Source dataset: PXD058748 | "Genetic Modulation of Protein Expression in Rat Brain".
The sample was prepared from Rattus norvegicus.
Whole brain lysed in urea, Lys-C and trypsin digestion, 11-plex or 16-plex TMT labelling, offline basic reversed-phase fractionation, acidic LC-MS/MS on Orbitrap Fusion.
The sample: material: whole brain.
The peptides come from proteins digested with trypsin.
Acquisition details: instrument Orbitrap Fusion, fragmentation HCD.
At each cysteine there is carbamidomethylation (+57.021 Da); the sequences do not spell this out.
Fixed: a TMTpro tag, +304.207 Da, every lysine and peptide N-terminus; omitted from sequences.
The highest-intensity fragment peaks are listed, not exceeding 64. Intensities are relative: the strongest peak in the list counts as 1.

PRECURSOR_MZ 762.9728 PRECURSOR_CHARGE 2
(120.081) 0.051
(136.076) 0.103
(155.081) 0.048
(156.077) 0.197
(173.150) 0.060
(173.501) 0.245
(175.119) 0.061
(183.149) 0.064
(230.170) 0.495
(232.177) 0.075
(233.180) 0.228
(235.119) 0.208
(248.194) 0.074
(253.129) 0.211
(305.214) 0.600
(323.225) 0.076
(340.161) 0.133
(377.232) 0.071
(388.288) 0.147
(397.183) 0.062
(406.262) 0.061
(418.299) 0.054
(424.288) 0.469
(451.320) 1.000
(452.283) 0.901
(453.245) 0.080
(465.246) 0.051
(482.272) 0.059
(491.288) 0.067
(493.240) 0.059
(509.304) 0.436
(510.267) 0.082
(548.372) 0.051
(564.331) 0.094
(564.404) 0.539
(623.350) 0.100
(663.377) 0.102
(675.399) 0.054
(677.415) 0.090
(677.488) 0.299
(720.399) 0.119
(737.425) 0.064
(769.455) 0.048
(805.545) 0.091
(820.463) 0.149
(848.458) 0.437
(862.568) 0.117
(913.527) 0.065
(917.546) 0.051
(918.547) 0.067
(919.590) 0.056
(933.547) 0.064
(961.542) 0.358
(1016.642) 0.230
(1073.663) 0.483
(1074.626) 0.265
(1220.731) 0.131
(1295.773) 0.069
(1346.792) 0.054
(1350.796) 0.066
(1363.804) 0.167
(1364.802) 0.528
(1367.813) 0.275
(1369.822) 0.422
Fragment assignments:
- y1, 451.32
- b1, 452.28
- whole tag, 305.21
- y2, 564.40
- y8, 1073.66
- a1, 424.29
- b6, 848.46
- b2, 509.30
- b7, 961.54
- y3, 677.49
- b8, 1074.63
- y7, 1016.64
- a6, 820.46
- internal-PGGQ, 340.16
- b5, 720.40
- y5, 862.57
- b4, 663.38
- y4, 805.55
- internal-PGGQL, 453.25
- a7, 933.55
- y6, 919.59
- imm(F), 120.08
- internal-GP, 155.08
Candidate: FGPGGQLLK
Confidence: 99%
Close rivals: none
Molecular formula: C59[13C]14H119N13[15N]4O17
Calculated monoisotopic mass: 1523.9321 Da
Matched intensity: 57%
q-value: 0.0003
Precursor neutral mass: 1523.931 Da